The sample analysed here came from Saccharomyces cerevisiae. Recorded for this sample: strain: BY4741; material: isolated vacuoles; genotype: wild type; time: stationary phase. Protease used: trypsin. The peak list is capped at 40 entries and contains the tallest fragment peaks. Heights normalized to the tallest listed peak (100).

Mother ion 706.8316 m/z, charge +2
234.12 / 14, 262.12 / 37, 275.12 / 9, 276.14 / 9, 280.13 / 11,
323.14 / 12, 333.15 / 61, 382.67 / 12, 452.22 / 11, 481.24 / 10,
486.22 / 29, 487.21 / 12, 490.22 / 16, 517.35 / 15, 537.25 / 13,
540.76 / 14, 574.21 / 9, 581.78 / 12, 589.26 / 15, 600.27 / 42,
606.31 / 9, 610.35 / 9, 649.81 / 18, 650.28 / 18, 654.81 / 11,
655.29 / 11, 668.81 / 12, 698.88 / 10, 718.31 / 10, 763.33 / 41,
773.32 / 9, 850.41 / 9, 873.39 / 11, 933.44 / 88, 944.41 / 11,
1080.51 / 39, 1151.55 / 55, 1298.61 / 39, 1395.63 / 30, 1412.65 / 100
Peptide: NFAFGLYNDSHK
Conf.: 0.99
Formula: C65H89N17O19
Monoisotopic mass: 1411.6521 Da
Mass error: -2.4 ppm
Protein match: BolA-like protein 1 (BOL1, Q3E793)
Location: 29-40
Organism: Saccharomyces cerevisiae
Residues whose order the peaks leave open: N8-K12
Fragment annotation:
- 600.27: y_5
- 763.33: y_6
- 933.44: y_8
- 1080.51: y_9
- 540.76: y_9 2+
- 1151.55: y_10
- 1298.61: y_11
- 649.81: y_11 2+
- 262.12: b_2
- 333.15: b_3
- 537.25: b_5
- 234.12: a_2
- 1412.65: parent
- 276.14: AFG internal
- 481.24: FGLY internal